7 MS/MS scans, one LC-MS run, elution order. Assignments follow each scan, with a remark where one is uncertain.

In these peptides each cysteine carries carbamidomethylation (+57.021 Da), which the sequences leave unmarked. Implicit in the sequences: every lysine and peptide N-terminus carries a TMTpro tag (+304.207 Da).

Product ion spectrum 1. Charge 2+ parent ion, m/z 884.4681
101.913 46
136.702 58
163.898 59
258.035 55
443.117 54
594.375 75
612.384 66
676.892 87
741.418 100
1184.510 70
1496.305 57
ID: HLGEITYPFACR - 0.60
Precursor neutral mass: 1766.922 Da
Explained peaks: [(612.384, "b3"), (741.418, "b4"), (594.375, "b3-H2O")]

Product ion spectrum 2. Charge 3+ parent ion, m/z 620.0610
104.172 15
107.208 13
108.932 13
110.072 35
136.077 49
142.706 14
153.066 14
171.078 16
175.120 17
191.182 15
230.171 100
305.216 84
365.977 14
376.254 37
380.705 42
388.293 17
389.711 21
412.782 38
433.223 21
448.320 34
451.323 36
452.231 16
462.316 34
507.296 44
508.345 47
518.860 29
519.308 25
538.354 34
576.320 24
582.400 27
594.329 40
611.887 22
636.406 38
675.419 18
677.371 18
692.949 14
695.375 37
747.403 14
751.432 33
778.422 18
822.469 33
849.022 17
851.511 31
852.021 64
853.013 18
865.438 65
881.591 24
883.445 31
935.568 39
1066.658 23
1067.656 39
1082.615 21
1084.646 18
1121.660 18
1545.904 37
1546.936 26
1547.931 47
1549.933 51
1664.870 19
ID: KSVLADQGK - 0.99
Molecular formula: C64[13C]21H147N15[15N]6O23
Explained intensity: 25%
Precursor neutral mass: 1857.161 Da
Explained peaks: [(451.323, "y1"), (508.345, "y2"), (636.406, "y3"), (751.432, "y4"), (822.469, "y5"), (935.568, "y6"), (1121.660, "y8"), (412.782, "b2++"), (462.316, "b3++"), (518.860, "b4++"), (611.887, "b6++"), (305.216, "intact tag")]

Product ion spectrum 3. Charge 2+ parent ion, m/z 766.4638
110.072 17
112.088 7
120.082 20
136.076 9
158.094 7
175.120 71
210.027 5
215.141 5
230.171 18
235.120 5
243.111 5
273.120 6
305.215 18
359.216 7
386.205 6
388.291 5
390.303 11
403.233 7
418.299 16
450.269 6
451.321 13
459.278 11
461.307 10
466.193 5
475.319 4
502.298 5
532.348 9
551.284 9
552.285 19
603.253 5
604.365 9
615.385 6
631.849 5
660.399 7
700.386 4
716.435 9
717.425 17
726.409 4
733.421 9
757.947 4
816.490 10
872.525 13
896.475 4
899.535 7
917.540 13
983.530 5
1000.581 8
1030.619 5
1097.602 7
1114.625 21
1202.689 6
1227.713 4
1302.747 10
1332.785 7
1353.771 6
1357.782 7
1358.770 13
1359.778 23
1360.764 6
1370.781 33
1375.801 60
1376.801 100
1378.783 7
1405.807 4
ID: LNQGVTLVLDR - 0.99
Molecular formula: C61[13C]7H119N17[15N]2O20
Explained intensity: 38%
Precursor neutral mass: 1530.913 Da
Explained peaks: [(175.120, "y1"), (403.233, "y3"), (502.298, "y4"), (615.385, "y5"), (716.435, "y6"), (872.525, "y8"), (1000.581, "y9"), (1114.625, "y10"), (418.299, "b1"), (532.348, "b2"), (660.399, "b3"), (717.425, "b4"), (816.490, "b5"), (917.540, "b6"), (1030.619, "b7"), (1357.782, "b10"), (158.094, "y1-NH3"), (273.120, "y2-NH3"), (386.205, "y3-NH3"), (1097.602, "y10-NH3"), (700.386, "b4-NH3"), (899.535, "b6-H2O"), (390.303, "a1"), (757.947, "precursor-NH3++"), (112.088, "imm(R-NH3)"), (305.215, "intact tag")]

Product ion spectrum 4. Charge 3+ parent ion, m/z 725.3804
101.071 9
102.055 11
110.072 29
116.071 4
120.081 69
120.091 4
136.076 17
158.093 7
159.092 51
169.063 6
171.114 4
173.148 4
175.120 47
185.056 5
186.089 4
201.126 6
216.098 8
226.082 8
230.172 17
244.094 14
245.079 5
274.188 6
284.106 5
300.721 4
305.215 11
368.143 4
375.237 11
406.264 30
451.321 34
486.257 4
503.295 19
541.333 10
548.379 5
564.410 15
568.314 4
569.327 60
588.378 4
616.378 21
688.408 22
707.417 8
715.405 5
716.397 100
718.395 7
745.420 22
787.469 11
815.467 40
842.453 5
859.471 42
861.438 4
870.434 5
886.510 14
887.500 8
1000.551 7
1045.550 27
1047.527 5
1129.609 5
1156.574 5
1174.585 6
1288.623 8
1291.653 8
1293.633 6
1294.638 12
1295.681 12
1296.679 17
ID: TYFVANEWNEIQTVR - 0.99
Molecular formula: C93[13C]7H149N23[15N]2O29
Explained intensity: 74%
Precursor neutral mass: 2173.119 Da
Explained peaks: [(175.120, "y1"), (274.188, "y2"), (375.237, "y3"), (503.295, "y4"), (616.378, "y5"), (745.420, "y6"), (859.471, "y7"), (1045.550, "y8"), (1174.585, "y9"), (1288.623, "y10"), (406.264, "b1"), (569.327, "b2"), (716.397, "b3"), (815.467, "b4"), (886.510, "b5"), (1000.551, "b6"), (158.093, "y1-NH3"), (842.453, "y7-NH3"), (1156.574, "y9-H2O"), (541.333, "a2"), (688.408, "a3"), (787.469, "a4"), (171.114, "int(VA)"), (186.089, "int(AN)"), (201.126, "int(TV)"), (216.098, "int(NE-CO)"), (226.082, "int(NE-H2O)"), (244.094, "int(NE)"), (101.071, "imm(Q)"), (102.055, "imm(E)"), (120.081, "imm(F)"), (136.076, "imm(Y)"), (159.092, "imm(W)"), (305.215, "intact tag")]

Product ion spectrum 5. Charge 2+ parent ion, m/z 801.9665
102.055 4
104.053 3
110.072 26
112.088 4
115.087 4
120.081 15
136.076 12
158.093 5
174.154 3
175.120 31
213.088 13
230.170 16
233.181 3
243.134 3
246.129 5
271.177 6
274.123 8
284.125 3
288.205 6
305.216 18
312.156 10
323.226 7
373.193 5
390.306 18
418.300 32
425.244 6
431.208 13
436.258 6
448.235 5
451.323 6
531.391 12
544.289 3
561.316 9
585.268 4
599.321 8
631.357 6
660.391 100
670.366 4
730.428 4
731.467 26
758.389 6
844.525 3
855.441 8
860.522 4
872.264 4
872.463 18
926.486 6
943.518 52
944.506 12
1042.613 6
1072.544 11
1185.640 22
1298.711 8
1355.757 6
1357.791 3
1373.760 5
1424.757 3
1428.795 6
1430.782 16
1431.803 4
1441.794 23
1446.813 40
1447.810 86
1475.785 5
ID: LLEAPDVLCLR - 0.99
Molecular formula: C65[13C]7H124N16[15N]2O20S
Explained intensity: 58%
Precursor neutral mass: 1601.918 Da
Explained peaks: [(175.120, "y1"), (288.205, "y2"), (448.235, "y3"), (561.316, "y4"), (660.391, "y5"), (872.463, "y7"), (943.518, "y8"), (1072.544, "y9"), (1185.640, "y10"), (418.300, "b1"), (531.391, "b2"), (731.467, "b4"), (1042.613, "b7"), (1428.795, "b10"), (158.093, "y1-NH3"), (271.177, "y2-NH3"), (431.208, "y3-NH3"), (544.289, "y4-NH3"), (758.389, "y6-NH3"), (855.441, "y7-NH3"), (926.486, "y8-NH3"), (390.306, "a1"), (213.088, "int(PD)"), (243.134, "int(LE)"), (246.129, "int(LC-CO)"), (274.123, "int(LC)"), (284.125, "int(APD)"), (312.156, "int(PDV)"), (373.193, "int(VLC)"), (425.244, "int(PDVL)"), (102.055, "imm(E)"), (112.088, "imm(R-NH3)"), (305.216, "intact tag")]

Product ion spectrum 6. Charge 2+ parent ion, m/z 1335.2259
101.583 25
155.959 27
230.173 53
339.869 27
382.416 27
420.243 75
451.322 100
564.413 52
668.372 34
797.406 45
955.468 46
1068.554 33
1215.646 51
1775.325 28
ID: DFTEGTLFSVNQDFSLIK - 0.90
Molecular formula: C110[13C]14H191N23[15N]4O37
Explained intensity: 56%
Precursor neutral mass: 2668.437 Da
Explained peaks: [(451.322, "y1"), (564.413, "y2"), (420.243, "b1"), (797.406, "b4"), (955.468, "b6"), (1068.554, "b7")]

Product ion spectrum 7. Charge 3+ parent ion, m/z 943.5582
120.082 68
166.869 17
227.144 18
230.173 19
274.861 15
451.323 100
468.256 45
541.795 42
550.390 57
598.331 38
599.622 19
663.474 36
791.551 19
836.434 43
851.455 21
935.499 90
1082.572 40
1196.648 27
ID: MQQSGVFLSTSEVLILQLVK - 0.90
Molecular formula: C116[13C]14H220N26[15N]4O36S
Explained intensity: 61%
Precursor neutral mass: 2827.653 Da
Explained peaks: [(451.323, "y1"), (550.390, "y2"), (663.474, "y3"), (836.434, "b5"), (935.499, "b6"), (1082.572, "b7"), (120.082, "imm(F)")]

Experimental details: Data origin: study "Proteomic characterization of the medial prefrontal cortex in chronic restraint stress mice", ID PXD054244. The sample is from Mus musculus. The peptides result from digestion with trypsin. Recorded on Orbitrap Fusion Lumos.